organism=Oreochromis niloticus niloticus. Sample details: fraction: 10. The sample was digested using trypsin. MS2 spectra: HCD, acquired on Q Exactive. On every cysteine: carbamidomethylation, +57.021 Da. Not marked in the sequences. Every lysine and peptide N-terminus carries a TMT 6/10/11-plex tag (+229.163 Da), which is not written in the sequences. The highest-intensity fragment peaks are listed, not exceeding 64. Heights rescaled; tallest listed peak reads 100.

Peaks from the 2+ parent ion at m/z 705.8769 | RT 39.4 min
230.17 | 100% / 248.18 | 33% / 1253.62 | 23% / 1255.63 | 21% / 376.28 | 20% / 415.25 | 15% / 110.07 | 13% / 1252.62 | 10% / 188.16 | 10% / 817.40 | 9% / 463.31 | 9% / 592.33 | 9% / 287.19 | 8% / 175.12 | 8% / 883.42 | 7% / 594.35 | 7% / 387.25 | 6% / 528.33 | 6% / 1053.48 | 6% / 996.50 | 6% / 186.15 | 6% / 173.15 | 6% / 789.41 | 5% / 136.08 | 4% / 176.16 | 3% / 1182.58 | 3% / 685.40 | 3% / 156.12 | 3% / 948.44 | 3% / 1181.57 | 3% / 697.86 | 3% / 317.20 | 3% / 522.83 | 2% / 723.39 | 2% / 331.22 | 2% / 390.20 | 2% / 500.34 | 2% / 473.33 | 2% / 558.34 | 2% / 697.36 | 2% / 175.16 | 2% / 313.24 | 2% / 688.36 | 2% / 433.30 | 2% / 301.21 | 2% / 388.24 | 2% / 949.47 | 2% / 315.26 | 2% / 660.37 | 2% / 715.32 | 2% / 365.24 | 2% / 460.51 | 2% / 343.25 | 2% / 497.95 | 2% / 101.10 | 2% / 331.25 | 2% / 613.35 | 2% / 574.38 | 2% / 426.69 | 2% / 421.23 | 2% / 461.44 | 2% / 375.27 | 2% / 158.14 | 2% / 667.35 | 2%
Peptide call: GQLCEMSK, probability 0.99
Calculated monoisotopic mass: 1409.7413 Da; Precursor error: -1.4 ppm; Taxon: Oreochromis niloticus; Observed mass: 1409.739 Da; Order not fixed by the main ion series: none
Peak identities:
230.17 | 100% <whole tag> / 248.18 | 33% <?> / 1253.62 | 23% <?> / 1255.63 | 21% <?> / 376.28 | 20% <y1> / 415.25 | 15% <b2> / 110.07 | 13% <?> / 1252.62 | 10% <?> / 188.16 | 10% <?> / 817.40 | 9% <b5> / 463.31 | 9% <y2> / 592.33 | 9% <?> / 287.19 | 8% <b1> / 175.12 | 8% <?> / 883.42 | 7% <y5> / 594.35 | 7% <y3> / 387.25 | 6% <a2> / 528.33 | 6% <b3> / 1053.48 | 6% <?> / 996.50 | 6% <y6> / 186.15 | 6% <?> / 173.15 | 6% <?> / 789.41 | 5% <a5> / 136.08 | 4% <?> / 176.16 | 3% <?> / 1182.58 | 3% <?> / 685.40 | 3% <?> / 156.12 | 3% <?> / 948.44 | 3% <b6> / 1181.57 | 3% <?> / 697.86 | 3% <p-NH3(2+) isotope> / 317.20 | 3% <?> / 522.83 | 2% <?> / 723.39 | 2% <y4> / 331.22 | 2% <?> / 390.20 | 2% <?> / 500.34 | 2% <a3> / 473.33 | 2% <?> / 558.34 | 2% <?> / 697.36 | 2% <p-NH3(2+)> / 175.16 | 2% <?> / 313.24 | 2% <?> / 688.36 | 2% <b4> / 433.30 | 2% <?> / 301.21 | 2% <?> / 388.24 | 2% <?> / 949.47 | 2% <?> / 315.26 | 2% <?> / 660.37 | 2% <a4> / 715.32 | 2% <?> / 365.24 | 2% <?> / 460.51 | 2% <?> / 343.25 | 2% <?> / 497.95 | 2% <?> / 101.10 | 2% <?> / 331.25 | 2% <?> / 613.35 | 2% <?> / 574.38 | 2% <?> / 426.69 | 2% <?> / 421.23 | 2% <?> / 461.44 | 2% <?> / 375.27 | 2% <?> / 158.14 | 2% <?> / 667.35 | 2% <?>